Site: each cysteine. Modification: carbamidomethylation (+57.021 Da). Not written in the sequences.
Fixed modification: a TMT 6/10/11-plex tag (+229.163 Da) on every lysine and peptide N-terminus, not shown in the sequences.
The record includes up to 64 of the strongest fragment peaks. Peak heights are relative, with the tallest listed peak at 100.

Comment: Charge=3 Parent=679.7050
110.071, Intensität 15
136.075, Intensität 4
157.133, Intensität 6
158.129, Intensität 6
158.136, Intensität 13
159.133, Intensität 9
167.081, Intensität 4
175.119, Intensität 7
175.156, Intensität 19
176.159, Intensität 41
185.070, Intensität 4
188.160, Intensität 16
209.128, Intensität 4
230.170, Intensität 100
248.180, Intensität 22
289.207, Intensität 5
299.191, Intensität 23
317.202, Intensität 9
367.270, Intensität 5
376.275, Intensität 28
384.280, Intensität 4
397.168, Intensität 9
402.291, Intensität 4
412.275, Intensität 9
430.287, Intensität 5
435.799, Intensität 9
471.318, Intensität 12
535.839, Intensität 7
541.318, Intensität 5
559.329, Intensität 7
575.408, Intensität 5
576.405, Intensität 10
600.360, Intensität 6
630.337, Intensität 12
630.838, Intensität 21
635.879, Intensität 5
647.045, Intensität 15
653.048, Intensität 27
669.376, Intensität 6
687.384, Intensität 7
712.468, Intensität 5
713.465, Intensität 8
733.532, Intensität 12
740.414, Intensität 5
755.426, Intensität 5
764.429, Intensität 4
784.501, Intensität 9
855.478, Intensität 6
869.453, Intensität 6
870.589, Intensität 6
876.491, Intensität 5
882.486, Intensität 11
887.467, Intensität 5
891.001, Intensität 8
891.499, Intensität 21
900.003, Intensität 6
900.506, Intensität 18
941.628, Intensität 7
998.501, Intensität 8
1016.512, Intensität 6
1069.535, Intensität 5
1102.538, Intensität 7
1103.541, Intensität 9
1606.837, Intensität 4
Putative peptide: S(ph)IEQAEEAHKK (prob. 99%)
Modified residues: phosphorylation on S1
Theoretical neutral mass: 2036.0912 Da
Precursor error: +1.0 ppm
Share of listed intensity explained: 41%
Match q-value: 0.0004
Protein's organism: Homo sapiens
Measured neutral mass: 2036.093 Da
Residues whose order the peaks leave open: E3-Q4
Peak labels: 110.071 H immonium, 230.170 whole tag, 367.270 y2(2+), 376.275 y1, 397.168 b1, 412.275 b2-H3PO4, 435.799 y3(2+), 471.318 y4(2+), 535.839 y5(2+), 541.318 b3-H3PO4, 600.360 y6(2+), 635.879 y7(2+), 647.045 p-H3PO4(3+), 669.376 b4-H3PO4, 733.532 y2, 740.414 b5-H3PO4, 755.426 y9-H2O(2+), 764.429 y9(2+), 869.453 b6-H3PO4, 870.589 y3, 941.628 y4, 998.501 b7-H3PO4, 1069.535 b8-H3PO4

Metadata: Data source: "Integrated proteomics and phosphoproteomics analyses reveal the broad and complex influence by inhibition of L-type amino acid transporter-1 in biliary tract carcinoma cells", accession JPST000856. Biological source: Homo sapiens. Digestion was done with trypsin. The instrument in this experiment was Q Exactive.